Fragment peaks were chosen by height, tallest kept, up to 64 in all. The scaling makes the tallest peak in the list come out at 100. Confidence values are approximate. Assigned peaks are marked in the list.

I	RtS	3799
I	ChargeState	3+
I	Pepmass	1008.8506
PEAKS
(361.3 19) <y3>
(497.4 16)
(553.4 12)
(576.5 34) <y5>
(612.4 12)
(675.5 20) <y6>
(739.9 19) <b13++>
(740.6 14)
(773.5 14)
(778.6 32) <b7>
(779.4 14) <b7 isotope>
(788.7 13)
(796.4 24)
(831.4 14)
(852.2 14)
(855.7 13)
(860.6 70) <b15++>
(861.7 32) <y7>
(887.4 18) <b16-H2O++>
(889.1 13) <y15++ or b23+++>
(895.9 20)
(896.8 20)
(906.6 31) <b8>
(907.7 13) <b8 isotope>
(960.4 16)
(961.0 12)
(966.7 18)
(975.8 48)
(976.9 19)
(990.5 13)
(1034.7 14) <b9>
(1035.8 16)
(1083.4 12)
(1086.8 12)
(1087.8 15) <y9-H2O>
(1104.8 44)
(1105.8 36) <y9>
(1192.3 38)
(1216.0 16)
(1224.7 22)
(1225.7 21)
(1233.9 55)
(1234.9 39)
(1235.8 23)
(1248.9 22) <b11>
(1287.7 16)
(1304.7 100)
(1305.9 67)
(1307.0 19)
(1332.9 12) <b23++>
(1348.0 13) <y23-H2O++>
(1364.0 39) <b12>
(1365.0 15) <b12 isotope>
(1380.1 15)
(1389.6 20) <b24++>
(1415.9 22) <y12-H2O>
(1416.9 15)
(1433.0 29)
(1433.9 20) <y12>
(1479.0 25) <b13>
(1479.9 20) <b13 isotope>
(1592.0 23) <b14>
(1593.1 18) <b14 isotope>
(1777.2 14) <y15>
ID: KALQEAHQQTLDDLQAEEDK[Carboxymethyl]VNTLTK
How sure: 75%

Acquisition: Sample from Mus musculus. Digestion protease: trypsin. Tandem mass spectra were obtained on LTQ Orbitrap Elite by means of CID fragmentation. MS2 resolution: low (0.5 m/z tolerance).